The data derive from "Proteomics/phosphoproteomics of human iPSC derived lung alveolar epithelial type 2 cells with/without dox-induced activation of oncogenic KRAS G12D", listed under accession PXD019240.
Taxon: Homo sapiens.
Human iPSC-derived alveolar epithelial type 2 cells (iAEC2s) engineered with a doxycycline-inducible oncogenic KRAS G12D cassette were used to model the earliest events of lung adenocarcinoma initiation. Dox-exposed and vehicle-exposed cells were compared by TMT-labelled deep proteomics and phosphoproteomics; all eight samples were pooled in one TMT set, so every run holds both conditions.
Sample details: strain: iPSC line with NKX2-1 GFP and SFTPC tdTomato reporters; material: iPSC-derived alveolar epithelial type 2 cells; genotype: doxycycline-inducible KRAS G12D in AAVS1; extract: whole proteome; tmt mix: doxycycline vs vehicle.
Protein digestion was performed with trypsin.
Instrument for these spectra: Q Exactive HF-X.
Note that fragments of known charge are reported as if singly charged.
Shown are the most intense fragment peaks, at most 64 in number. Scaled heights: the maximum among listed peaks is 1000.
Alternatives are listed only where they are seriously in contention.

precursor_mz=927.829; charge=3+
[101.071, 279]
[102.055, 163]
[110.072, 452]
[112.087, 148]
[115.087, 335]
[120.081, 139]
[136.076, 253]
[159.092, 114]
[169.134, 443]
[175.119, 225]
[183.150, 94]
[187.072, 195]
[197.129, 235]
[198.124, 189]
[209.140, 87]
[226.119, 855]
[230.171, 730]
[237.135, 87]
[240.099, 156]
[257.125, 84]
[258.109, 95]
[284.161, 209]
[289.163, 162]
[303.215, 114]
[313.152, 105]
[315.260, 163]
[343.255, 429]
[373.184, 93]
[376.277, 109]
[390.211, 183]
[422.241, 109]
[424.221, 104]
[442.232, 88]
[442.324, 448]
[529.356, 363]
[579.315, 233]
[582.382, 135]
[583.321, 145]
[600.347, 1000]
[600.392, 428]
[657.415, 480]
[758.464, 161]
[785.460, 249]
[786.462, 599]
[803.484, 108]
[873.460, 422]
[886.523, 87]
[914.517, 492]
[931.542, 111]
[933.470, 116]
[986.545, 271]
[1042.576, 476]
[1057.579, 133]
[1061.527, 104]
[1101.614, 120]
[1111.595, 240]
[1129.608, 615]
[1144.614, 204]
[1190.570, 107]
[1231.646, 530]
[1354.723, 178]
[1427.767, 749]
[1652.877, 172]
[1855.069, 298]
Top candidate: (tmt)-IVSAGEQQSPQPVSSALSWPITGGR, probability 99%
Modified residues: a TMT 6/10/11-plex tag on the N-terminus
Chemical formula: C119[13C]4H198N33[15N]O39
Matched intensity: 82%
Bonds covered: 19 of 24
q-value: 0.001
Protein: Lethal(2) giant larvae protein homolog 1 (LLGL1, Q15334)
Residues the ladder does not order: P10-Q11, P12-V13, S18-W19, P20-I21
Interpreted peaks: immonium Q 101.071; immonium E 102.055; immonium R-17 112.087; immonium W 159.092; int. PV-28 169.134; y_1 175.119; int. GE 187.072; int. PV 197.129; int. PQ-28 198.124; int. PQ 226.119; tag ion 230.171; int. EQ-18 240.099; int. QQ 257.125; int. EQ 258.109; int. PVS 284.161; y_3 289.163; int. QSP 313.152; a_1 315.260; b_1 343.255; y_4-17 373.184; y_4 390.211; int. PQPV 422.241; int. PVSSA 442.232; b_2 442.324; b_3 529.356; b_4-18 582.382; y_6-17 583.321; y_6 600.347; b_4 600.392; b_5 657.415; a_6 758.464; b_6 786.462; y_8 873.460; a_7 886.523; b_7 914.517; y_9 986.545; b_8 1042.576; y_10 1057.579; a_9 1101.614; b_9-18 1111.595; b_9 1129.608; y_11 1144.614; y_12 1231.646; b_11 1354.723; y_14 1427.767; y_16 1652.877